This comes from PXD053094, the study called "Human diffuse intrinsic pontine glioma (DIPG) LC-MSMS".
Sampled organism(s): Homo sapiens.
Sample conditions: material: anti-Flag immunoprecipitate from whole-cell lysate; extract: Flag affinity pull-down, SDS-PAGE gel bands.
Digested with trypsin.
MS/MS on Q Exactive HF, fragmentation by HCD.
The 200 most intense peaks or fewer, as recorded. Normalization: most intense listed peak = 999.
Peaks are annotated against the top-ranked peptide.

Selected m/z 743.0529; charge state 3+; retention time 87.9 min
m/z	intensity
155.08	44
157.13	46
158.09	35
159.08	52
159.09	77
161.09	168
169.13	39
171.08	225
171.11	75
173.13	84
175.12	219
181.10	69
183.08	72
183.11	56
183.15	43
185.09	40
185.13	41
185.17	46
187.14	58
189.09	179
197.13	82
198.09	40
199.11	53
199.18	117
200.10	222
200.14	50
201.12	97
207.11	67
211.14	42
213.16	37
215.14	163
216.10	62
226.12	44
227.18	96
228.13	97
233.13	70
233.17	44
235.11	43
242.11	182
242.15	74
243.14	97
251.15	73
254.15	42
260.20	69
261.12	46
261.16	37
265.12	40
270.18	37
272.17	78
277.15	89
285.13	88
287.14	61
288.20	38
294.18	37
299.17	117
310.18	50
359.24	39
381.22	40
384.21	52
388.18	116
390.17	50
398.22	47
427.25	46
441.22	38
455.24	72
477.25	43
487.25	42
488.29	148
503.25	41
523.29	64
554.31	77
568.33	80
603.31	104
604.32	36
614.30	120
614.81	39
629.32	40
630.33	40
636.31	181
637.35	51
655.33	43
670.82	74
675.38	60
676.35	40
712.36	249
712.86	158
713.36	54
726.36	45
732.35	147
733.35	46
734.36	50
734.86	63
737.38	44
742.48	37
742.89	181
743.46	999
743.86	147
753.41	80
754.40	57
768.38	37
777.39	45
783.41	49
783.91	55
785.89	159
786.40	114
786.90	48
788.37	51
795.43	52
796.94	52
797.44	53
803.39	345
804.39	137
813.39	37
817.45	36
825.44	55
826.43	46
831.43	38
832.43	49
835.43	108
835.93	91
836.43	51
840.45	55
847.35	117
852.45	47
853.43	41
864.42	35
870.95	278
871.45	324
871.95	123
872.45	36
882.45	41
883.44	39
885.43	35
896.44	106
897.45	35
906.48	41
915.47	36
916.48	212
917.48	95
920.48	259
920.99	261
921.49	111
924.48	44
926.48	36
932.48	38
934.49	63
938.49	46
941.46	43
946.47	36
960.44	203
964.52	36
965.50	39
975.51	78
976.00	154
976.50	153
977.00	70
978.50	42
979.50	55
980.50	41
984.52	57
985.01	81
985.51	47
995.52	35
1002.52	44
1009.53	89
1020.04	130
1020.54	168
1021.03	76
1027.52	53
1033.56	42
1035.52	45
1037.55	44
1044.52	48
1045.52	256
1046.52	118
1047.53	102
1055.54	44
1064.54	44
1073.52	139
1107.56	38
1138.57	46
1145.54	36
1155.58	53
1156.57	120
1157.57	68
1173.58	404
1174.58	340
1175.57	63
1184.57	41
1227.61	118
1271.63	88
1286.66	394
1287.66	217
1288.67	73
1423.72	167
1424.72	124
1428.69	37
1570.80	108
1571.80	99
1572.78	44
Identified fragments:
mz,ion
175.12,y1 +R
359.24,y3 +LA
488.29,y4 +E
603.31,y5 +D
732.35,y6 +E
803.39,y7 +A
916.48,y8 +I
1045.52,y9 +E
1173.58,y10 +Q
1286.66,y11 +L
1423.72,y12 +H
712.36,y12++
1570.80,y13 +F
785.89,y13++
835.43,y14++ +V
870.95,y15++ +A
920.48,y16++ +V
984.52,y17++ +Q
1020.04,y18++ +A
189.09,b2 +TS
388.18,b4 +AQ
487.25,b5 +V
158.09,y1-NH3
1027.52,y9-H2O
1155.58,y10-H2O
777.39,y13-NH3++
826.43,y14-H2O++
975.51,y17-H2O++
976.00,y17-NH3++
171.08,b2-H2O
242.11,b3-H2O
1037.55,b10-NH3
161.09,a2
737.38,precursor-NH3+++
157.13,IA-CO internal
159.08,SA internal
171.11,VA internal
185.13,IA internal
200.10,AQ internal
200.14,QV-CO internal
215.14,EI-CO internal
228.13,QV internal
242.15,LQ internal
243.14,EI internal
251.15,HL internal
270.18,VAV internal
285.13,FH internal
287.14,SAQ internal
299.17,AQV internal
384.21,VFH internal
398.22,FHL internal
455.24,AVFH internal
604.32,y5 iso1
712.86,y12++ iso1
733.35,y6 iso1
786.40,y13++ iso1
786.90,y13++ iso2
804.39,y7 iso1
835.93,y14++ iso1
836.43,y14++ iso2
871.45,y15++ iso1
871.95,y15++ iso2
872.45,y15++ iso3
917.48,y8 iso1
920.99,y16++ iso1
921.49,y16++ iso2
976.50,y17-NH3++ iso1
977.00,y17-NH3++ iso2
1020.54,y18++ iso1
1021.03,y18++ iso2
1046.52,y9 iso1
1047.53,y9 iso2
1174.58,y10 iso1
1175.57,y10 iso2
1287.66,y11 iso1
1288.67,y11 iso2
1424.72,y12 iso1
1571.80,y13 iso1
Leading candidate: TSAQVAVFHLQEIAEDELAR (0.99)
Theoretical neutral mass: 2226.1281 Da | Precursor mass error: +4.0 ppm | Explained intensity: 55% | Protein: Zinc finger protein 512B (ZNF512B, Q96KM6) | Residues: 685-704 | Protein's organism: Homo sapiens